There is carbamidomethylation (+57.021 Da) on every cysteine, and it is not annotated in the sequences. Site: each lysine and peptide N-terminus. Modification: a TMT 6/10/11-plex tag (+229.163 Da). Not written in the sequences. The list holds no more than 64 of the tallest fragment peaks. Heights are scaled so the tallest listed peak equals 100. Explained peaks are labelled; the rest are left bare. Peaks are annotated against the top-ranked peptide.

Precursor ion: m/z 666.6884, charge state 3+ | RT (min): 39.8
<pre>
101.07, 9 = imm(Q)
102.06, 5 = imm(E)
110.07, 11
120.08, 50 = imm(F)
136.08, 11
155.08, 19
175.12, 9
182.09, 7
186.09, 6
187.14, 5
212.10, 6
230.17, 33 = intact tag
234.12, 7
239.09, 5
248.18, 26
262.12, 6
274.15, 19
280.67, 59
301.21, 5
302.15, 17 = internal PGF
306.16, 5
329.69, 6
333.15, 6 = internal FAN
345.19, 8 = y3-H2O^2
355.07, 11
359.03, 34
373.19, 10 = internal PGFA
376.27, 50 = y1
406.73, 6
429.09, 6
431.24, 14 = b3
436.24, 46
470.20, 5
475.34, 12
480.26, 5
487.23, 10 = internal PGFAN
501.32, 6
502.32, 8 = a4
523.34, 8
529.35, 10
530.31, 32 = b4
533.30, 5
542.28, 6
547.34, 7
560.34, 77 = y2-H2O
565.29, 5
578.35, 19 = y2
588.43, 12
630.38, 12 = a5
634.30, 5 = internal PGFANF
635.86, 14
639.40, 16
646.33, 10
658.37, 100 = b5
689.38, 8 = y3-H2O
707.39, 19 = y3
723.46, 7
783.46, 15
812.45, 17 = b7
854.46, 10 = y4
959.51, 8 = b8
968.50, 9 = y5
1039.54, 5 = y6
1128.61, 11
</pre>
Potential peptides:
  GGSVQPGFANFEW(+15.99)K	0.90
PTMs: oxidation on W13
Elemental formula: C87[13C]8H138N20[15N]2O25
Theoretical neutral mass: 1997.0413 Da
Precursor error: +1.1 ppm
Intensity explained: 54%
Bond coverage: 10 of 13
From protein: Elongation factor G (fusA, A0A6P1ZPD8)

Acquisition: The sample originates from Oceanidesulfovibrio marinus. Sample details: run type: fraction series; strain: CS1; material: cells. Proteolytic enzyme: trypsin. Fragmentation was carried out by HCD, with Q Exactive Plus as the instrument.